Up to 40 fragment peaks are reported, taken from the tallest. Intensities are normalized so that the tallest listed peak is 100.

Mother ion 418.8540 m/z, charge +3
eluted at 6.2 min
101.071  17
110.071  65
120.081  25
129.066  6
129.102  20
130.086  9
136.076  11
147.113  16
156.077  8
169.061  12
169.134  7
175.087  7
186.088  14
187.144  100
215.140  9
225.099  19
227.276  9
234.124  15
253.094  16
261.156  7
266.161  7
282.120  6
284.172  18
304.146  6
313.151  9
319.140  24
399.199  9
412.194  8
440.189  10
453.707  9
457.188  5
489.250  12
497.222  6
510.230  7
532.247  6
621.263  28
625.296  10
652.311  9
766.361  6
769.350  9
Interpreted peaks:
  110.071 imm(H)
  120.081 imm(F)
  129.102 y1-H2O
  284.172 y2
  147.113 y1
  234.124 a2
  625.296 y5
  453.707 y8++
  769.350 y7
  313.151 y5++
  399.199 y3
  130.086 y1-NH3
  266.161 y2-H2O
  510.230 y4-H2O
  282.120 int(SHG)
  304.146 y5-H2O++
  497.222 y9++
Top candidate: NFSHGSPEDHK [0.99]
Mods: none
Calculated monoisotopic mass: 1253.5425 Da
Share of listed intensity explained: 41%
Stretches of unproven order: N1-F2, G5-S6, P7-E8

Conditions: Enzyme: trypsin. Fragmented using HCD.